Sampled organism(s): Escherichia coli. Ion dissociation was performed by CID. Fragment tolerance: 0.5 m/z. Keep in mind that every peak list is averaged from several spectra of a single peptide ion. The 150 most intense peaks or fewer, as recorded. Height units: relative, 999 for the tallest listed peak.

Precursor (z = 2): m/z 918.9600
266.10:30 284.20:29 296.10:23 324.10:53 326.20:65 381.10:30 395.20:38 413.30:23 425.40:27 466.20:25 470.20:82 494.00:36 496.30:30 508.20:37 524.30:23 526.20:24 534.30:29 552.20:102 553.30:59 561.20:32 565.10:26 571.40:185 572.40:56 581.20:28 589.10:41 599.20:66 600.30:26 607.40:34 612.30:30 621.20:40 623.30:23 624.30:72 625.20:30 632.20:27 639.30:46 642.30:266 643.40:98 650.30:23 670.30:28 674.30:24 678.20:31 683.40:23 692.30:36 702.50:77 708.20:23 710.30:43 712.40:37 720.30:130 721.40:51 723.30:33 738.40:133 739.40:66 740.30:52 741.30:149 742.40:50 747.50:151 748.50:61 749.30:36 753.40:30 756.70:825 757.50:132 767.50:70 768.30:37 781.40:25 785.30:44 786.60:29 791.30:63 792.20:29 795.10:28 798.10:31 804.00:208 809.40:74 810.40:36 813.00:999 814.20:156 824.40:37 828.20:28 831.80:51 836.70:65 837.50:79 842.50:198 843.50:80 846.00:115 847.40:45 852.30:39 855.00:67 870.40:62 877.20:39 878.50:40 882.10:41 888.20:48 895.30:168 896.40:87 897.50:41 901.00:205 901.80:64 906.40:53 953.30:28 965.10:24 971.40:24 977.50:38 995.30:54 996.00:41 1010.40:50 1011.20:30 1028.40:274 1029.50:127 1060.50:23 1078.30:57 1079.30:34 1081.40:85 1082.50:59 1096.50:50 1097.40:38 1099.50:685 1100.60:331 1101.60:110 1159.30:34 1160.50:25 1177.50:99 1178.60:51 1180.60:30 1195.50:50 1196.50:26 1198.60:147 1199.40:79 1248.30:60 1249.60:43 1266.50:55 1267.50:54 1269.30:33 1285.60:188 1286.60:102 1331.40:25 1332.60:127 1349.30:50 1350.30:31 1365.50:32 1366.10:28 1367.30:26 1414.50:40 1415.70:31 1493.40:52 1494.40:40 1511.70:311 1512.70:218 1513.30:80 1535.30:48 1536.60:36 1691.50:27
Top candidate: PDLPESVADATVATWHK
Assignment confidence: 99%
Next best: none close
Chemical formula: C82H125N21O27
Monoisotopic mass: 1835.9054 Da
Intensity explained: 62%
Bonds covered: 13 of 16
From protein: Dihydrolipoyllysine-residue succinyltransferase component of 2-oxoglutarate dehydrogenase complex (sucB, P0AFG6)
Position in protein: 9-25
Fragment annotation: y15++ at 813.00; y14++ at 756.70; y10+ at 1099.50; y10+ 13C at 1100.60; y14+ at 1511.70; y9+ at 1028.40; y5+ at 642.30; y14+ 13C at 1512.70; y15-H2O++ at 804.00; y7+ at 842.50; y12+ at 1285.60; y4+ at 571.40; y14-H2O++ at 747.50; y6+ at 741.30; y11+ at 1198.60; b7+ at 738.40; b7-H2O+ at 720.30; y9+ 13C at 1029.50; b16++ at 846.00; y12+ 13C at 1286.60; b5+ at 552.20; b12-H2O+ at 1177.50; y3+ at 470.20; y7+ 13C at 843.50; y11+ 13C at 1199.40; b8+ at 809.40; y5-H2O+ at 624.30; b7+ 13C at 739.40; b3+ at 326.20; b8-H2O+ at 791.30; y4+ 13C at 572.40; b13+ at 1266.50; b13+ 13C at 1267.50; b9-H2O+ at 906.40; b7-H2O+ 13C at 721.40; b12-H2O+ 13C at 1178.60; y6+ 13C at 742.40; b11+ at 1096.50; b12+ at 1195.50; b6+ at 639.30; a7+ at 710.30; b6-H2O+ at 621.20; b10-H2O+ at 977.50; a4+ at 395.20; b11+ 13C at 1097.40; y7-H2O+ at 824.40; b8+ 13C at 810.40; y11-H2O+ at 1180.60; y2-H2O+ at 266.10; y2+ at 284.20; b5-H2O+ at 534.30; b8-H2O+ 13C at 792.20; b12+ 13C at 1196.50; a8+ at 781.40; a5+ at 524.30